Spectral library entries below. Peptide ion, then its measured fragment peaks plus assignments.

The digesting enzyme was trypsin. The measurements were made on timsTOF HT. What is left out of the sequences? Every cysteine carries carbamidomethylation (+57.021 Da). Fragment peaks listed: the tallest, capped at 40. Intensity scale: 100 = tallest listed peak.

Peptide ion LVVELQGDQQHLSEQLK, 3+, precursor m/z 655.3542
427.741/2 (y(7)++)
441.268/3 (b(4))
448.534/2
459.225/2
481.236/2
508.595/5
545.947/2
554.355/2 (b(5))
578.960/2
604.332/7 (y(5))
614.325/2
637.993/2
641.825/25 (y(11)++)
643.567/4
648.968/2
682.421/2 (b(6))
683.334/2
696.847/3 (y(12)-H2O++)
763.362/2
798.881/2
817.916/4 (y(14)-H2O++)
818.410/7 (y(14)-NH3++)
843.420/3
850.426/3
1265.600/5
1393.673/18 (y(12)-NH3)
1410.699/24 (y(12))
1523.782/50 (y(13))
1652.826/48 (y(14))
1654.832/10
1733.870/4 (y(15)-H2O)
1750.804/11
1751.905/100 (y(15))
1850.964/18 (y(16))
1964.065/23
Estimated confidence: near certain